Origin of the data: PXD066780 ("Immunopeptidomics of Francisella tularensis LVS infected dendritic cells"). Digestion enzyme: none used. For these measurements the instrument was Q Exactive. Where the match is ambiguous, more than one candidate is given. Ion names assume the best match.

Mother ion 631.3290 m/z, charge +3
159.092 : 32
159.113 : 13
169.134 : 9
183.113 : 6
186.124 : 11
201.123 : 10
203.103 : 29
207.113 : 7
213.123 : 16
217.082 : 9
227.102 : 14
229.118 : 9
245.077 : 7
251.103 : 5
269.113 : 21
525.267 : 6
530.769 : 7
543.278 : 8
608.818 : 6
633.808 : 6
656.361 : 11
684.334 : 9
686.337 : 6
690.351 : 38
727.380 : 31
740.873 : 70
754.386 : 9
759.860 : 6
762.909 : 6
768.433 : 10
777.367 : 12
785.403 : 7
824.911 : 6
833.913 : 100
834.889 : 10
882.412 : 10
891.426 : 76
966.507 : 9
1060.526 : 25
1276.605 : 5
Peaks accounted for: 727.380 -> b14 2+ | 269.113 -> y2 | 656.361 -> b6 | 217.082 -> a2 | 543.278 -> b5 | 245.077 -> b2 | 785.403 -> b7 | 525.267 -> b5-H2O | 251.103 -> y2-H2O
Ranking: {"DEGKLLEAKGPVTDVAYS": 0.90}
PTMs: none
Elemental formula: C83H134N20O30
Precursor mass error: +4.1 ppm
Backbone bonds with an ion: 6 of 17
Source protein: WD repeat-containing protein 1 (Wdr1, O88342)
Protein positions: 481-498
Neutral mass: 1890.965 Da